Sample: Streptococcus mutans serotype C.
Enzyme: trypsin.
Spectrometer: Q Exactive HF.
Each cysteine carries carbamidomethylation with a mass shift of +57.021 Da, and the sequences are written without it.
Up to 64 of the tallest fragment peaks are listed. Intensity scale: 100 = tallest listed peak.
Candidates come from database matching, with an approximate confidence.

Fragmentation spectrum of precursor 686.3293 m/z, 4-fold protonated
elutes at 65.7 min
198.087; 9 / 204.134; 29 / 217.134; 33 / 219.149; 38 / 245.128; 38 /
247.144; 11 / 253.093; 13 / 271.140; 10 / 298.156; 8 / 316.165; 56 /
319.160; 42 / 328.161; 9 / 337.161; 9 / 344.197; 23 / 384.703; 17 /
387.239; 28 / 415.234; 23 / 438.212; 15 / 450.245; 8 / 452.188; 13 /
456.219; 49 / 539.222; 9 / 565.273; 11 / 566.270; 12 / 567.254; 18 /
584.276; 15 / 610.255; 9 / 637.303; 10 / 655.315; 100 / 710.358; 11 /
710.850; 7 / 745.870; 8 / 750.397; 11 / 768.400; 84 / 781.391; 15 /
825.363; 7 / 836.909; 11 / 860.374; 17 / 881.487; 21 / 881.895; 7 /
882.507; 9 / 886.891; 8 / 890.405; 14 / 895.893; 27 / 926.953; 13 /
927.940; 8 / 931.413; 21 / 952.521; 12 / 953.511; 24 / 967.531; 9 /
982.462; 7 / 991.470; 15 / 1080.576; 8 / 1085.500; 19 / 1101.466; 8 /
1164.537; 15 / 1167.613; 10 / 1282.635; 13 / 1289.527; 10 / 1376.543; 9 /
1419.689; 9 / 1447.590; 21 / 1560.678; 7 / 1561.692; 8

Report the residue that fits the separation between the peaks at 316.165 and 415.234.
The interval measures 99.069 and matches valine (V), residue mass 99.068.

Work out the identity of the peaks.
204.134: y2
319.160: y3
456.219: y4
584.276: y5
655.315: y6
328.161: y6(2+)
768.400: y7
384.703: y7(2+)
881.487: y8
952.521: y9
1080.576: y11
1167.613: y12
1282.635: y13
1419.689: y14
710.358: y14(2+)
745.870: y15(2+)
781.391: y16(2+)
926.953: y18(2+)
991.470: y19(2+)
1085.500: y21(2+)
1164.537: y23(2+)
316.165: b3
415.234: b4
890.405: b9
860.374: b17(2+)
895.893: b18(2+)
931.413: b19(2+)
438.212: y4-H2O
567.254: y5-NH3
836.909: y17-NH3(2+)
982.462: y19-H2O(2+)
298.156: b3-H2O
886.891: b18-H2O(2+)
387.239: a4
217.134: internal-PF-CO
219.149: internal-FV-CO
245.128: internal-PF
247.144: internal-FV
253.093: internal-HD
271.140: internal-QAA
337.161: internal-AQH
344.197: internal-PFV
450.245: internal-IAQH
452.188: internal-AQHN(deam)

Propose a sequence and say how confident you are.
APFVGTGMEYQAAHDSGAAIIAQHN(deam)GK (0.98)

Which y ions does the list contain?
y2, y3, y4, y5, y6, y7, y8, y9, y11, y12, y13, y14, y15, y16, y18, y19, y21 and y23.

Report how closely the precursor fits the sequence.
theoretical_mz=686.3290; error=+0.5 ppm.